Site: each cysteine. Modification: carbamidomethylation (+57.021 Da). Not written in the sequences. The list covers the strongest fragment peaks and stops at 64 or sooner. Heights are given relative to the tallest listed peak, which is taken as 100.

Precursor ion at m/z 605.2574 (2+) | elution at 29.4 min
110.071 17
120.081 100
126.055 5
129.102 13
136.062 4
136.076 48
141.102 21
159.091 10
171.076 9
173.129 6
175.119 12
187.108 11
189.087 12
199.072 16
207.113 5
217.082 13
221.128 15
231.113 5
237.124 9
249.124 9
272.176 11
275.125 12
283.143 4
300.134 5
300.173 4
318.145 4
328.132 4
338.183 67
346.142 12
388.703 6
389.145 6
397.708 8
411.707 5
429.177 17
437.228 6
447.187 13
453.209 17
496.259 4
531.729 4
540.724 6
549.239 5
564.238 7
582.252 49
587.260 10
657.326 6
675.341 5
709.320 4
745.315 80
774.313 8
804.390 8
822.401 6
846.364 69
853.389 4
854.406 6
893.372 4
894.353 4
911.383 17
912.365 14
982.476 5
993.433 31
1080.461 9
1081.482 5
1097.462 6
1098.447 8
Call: ESFTYEDYR
Match probability: 0.99
Mods: none
Theoretical neutral mass: 1208.4986 Da
Precursor error: +1.4 ppm
Bonds covered: 8 of 8
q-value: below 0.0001
Protein: Actin-histidine N-methyltransferase (Setd3, Q91WC0)
Protein's organism: Mus musculus
Residues whose order the peaks leave open: none
Labelled peaks: 175.119 -> y1; 338.183 -> y2; 453.209 -> y3; 582.252 -> y4; 745.315 -> y5; 846.364 -> y6; 993.433 -> y7; 1080.461 -> y8; 217.082 -> b2; 564.238 -> y4-H2O; 531.729 -> y8-H2O 2+; 199.072 -> b2-H2O; 346.142 -> b3-H2O; 447.187 -> b4-H2O; 189.087 -> a2; 221.128 -> int FT-CO; 231.113 -> int FT-H2O; 249.124 -> int FT; 120.081 -> imm(F); 136.076 -> imm(Y)

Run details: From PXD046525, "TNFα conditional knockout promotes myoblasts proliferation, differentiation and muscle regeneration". Derived from Mus musculus. Experimental condition: material: primary myoblasts; genotype: floxed control (Tnf flox); time: 2 days differentiation; extract: nuclear protein fraction. The digestion used trypsin. Measured on Orbitrap Exploris 480 (HCD).